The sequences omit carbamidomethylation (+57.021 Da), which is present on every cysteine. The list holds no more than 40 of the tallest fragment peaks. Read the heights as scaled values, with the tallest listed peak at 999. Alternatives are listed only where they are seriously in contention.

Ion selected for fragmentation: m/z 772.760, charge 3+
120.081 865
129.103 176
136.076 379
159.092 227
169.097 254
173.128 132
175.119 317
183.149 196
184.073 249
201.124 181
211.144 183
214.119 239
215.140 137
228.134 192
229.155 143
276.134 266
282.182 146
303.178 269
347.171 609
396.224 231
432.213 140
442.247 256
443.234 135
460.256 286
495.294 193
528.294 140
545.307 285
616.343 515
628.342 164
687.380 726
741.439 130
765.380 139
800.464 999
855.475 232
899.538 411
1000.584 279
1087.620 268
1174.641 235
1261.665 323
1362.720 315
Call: QFAIPAINVTSSSTVVAALEAAR (prob. 99%)
PTMs: none
Calculated monoisotopic mass: 2315.2485 Da
Matched intensity: 70%
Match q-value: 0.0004
Order not shown by the fragments: Q1-F2, P5-A6, V16-A22
Annotated peaks: Imm-F at 120.081 | int. PA at 169.097 | int. VT-CO at 173.128 | y1 at 175.119 | int. IP-CO at 183.149 | int. VT at 201.124 | int. IP at 211.144 | int. NV at 214.119 | int. IN at 228.134 | b2 at 276.134 | int. AIP at 282.182 | b3 at 347.171 | int. PAIN at 396.224 | b4-H2O at 442.247 | b4-NH3 at 443.234 | b4 at 460.256 | int. PAINV at 495.294 | b6 at 628.342 | b7 at 741.439 | y8 at 800.464 | b8 at 855.475 | y9 at 899.538 | y10 at 1000.584 | y11 at 1087.620 | y12 at 1174.641 | y13 at 1261.665 | y14 at 1362.720

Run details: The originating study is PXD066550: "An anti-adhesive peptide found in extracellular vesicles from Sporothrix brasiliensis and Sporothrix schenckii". The sample was obtained from Sporothrix sp. Protease for the digest: trypsin. The fragmentation method was HCD, and the measurements were made on Orbitrap Exploris 480.